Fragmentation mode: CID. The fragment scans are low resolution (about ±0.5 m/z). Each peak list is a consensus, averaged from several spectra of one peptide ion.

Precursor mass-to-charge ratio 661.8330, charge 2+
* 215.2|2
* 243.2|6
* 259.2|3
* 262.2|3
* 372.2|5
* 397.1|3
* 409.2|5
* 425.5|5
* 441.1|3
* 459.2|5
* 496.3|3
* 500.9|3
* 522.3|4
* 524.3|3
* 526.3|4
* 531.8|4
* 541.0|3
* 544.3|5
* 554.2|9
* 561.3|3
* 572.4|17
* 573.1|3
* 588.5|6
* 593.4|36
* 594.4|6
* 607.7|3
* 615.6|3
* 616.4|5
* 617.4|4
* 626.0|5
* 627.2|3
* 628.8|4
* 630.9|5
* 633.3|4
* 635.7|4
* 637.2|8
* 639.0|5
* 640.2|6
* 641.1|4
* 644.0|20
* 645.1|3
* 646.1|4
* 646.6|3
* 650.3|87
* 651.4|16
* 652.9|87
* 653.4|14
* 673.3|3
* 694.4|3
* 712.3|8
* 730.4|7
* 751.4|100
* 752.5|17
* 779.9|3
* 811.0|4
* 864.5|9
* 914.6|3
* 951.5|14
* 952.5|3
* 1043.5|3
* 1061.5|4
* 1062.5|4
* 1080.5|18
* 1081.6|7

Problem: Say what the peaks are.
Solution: y2 +SR = 262.2 | y3 +F = 409.2 | y4 +S = 496.3 | y5 +P = 593.4 | y6 +G = 650.3 | y7 +T = 751.4 | y8 +L = 864.5 | y9 +S = 951.5 | y10 +E = 1080.5 | b2 +IE = 243.2 | b3 +E = 372.2 | b4 +S = 459.2 | b5 +L = 572.4 | b6 +T = 673.3 | b7 +G = 730.4 | b9 +PS = 914.6 | b10 +F = 1061.5 | y6-17 = 633.3 | y10-18 = 1062.5 | b5-18 = 554.2 | b7-18 = 712.3 | b10-18 = 1043.5 | a2 = 215.2 | a5 = 544.3 | precursor-18^2 = 652.9 | y5 isotope = 594.4 | y6 isotope = 651.4 | y7 isotope = 752.5 | y9 isotope = 952.5 | y10 isotope = 1081.6

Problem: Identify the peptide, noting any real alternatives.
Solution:
1. IEESLTGPSFSR (99%)